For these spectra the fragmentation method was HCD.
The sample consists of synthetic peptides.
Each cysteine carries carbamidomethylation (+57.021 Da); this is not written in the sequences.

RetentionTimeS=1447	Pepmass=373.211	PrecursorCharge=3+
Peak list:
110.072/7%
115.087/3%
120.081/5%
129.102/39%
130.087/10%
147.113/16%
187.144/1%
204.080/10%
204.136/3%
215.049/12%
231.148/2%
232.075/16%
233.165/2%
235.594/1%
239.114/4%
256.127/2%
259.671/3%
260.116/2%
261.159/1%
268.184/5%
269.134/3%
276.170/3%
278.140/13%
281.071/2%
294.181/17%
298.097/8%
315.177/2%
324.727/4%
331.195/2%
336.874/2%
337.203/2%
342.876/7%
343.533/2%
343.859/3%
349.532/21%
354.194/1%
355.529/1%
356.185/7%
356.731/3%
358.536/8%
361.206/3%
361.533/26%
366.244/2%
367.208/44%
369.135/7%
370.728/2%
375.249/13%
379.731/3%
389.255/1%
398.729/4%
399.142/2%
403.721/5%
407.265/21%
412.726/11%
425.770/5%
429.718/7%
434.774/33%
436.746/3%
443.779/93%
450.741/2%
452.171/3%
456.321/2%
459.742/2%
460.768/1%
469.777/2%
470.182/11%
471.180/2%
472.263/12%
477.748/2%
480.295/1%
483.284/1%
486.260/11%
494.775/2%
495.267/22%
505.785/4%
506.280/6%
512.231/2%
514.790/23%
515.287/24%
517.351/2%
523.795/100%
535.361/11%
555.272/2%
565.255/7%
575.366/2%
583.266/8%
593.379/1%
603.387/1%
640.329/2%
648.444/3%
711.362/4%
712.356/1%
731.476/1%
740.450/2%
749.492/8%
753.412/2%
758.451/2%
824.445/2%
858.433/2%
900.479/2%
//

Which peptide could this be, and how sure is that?
ACHTLKIFK (firm, 99%)

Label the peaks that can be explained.
y1 (147.11) | y2 (294.18) | y3 (407.27) | y3^2 (204.14) | y4 (535.36) | y4^2 (268.18) | y5 (648.44) | y5^2 (324.73) | y6 (749.49) | y6^2 (375.25) | y7^2 (443.78) | y8^2 (523.80) | y8^3 (349.53) | b2 (232.08) | b3 (369.14) | b4 (470.18) | b4^2 (235.59) | b5 (583.27) | b6 (711.36) | b6^2 (356.19) | b7 (824.45) | b7^2 (412.73) | b8^2 (486.26) | y1-18 (129.10) | y1-17 (130.09) | y2-18 (276.17) | y3-18 (389.26) | y4-18 (517.35) | y4-17^2 (259.67) | y6-18 (731.48) | y6-18^2 (366.24) | y7-18^2 (434.77) | y8-18^2 (514.79) | b4-18 (452.17) | b5-18 (565.26) | b7-18^2 (403.72) | b8-17^2 (477.75) | a2 (204.08) | a5 (555.27) | parent-18^3 (367.21) | int. IF-28 (233.17) | int. HT (239.11) | int. IF (261.16) | int. CH (298.10) | int. CHT (399.14) | int. TLKI (456.32) | int. HTLK (480.30) | int. CHTL (512.23) | imm(H) (110.07) | imm(F) (120.08) | y8-18^2 13C (515.29)